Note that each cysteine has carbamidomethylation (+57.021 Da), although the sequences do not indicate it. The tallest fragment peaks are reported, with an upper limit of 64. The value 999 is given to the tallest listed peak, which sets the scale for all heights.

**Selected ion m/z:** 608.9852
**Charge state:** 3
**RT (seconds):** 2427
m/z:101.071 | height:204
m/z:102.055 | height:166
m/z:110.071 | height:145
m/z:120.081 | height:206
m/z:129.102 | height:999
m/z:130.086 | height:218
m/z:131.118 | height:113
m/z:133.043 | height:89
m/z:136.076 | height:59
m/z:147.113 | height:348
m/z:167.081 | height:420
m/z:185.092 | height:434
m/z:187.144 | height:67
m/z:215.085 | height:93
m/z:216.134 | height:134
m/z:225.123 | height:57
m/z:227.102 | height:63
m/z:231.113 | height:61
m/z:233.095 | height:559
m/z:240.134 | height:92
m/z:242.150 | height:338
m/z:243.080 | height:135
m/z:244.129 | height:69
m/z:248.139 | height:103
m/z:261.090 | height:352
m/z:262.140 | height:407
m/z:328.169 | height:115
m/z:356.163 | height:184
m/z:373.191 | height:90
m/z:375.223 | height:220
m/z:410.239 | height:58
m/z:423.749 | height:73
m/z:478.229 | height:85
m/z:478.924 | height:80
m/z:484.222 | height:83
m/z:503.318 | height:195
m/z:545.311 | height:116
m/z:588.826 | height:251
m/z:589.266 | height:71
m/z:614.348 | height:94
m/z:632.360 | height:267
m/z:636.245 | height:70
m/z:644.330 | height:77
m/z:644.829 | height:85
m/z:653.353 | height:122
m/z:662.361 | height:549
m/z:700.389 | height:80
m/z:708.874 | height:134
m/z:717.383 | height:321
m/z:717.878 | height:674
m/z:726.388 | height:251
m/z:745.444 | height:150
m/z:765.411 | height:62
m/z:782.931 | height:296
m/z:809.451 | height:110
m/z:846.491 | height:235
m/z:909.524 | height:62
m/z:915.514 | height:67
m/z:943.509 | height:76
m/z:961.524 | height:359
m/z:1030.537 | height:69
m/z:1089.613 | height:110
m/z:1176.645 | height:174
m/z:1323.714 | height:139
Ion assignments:
101.071: Imm-Q
102.055: a1
120.081: Imm-F
129.102: y1-H2O
130.086: y1-NH3
147.113: y1
216.134: int. SK
233.095: a2
242.150: int. IQ
243.080: b2-H2O
244.129: y2-H2O
261.090: b2
262.140: y2
356.163: b3-H2O
373.191: int. MIQ
375.223: y3
423.749: y7^2
478.229: int. FSKD
484.222: b4-H2O
503.318: y4
545.311: y9^2
588.826: y10^2
614.348: y5-H2O
632.360: y5
653.353: y11-H2O^2
662.361: y11^2
717.383: y12-H2O^2
717.878: y12-NH3^2
726.388: y12^2
745.444: y6
782.931: y13^2
846.491: y7
943.509: y8-H2O
961.524: y8
1089.613: y9
1176.645: y10
1323.714: y11
Possible peptides: {"EMIQFSKDTLEKIDK": 0.99}
Modifications: none
Theoretical neutral mass: 1823.9339 Da
Share of listed intensity explained: 76%
Cleavages seen: 13 of 14
Source protein: Histone-lysine N-methyltransferase SMYD1 (SMYD1, Q8NB12)
Position in protein: 304-318
Taxon: Homo sapiens
Residues whose order the peaks leave open: E1-M2

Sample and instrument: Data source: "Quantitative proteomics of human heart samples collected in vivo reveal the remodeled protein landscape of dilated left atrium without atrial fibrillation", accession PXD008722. Species of origin: Homo sapiens. Digest: trypsin. These are HCD spectra acquired on Q Exactive.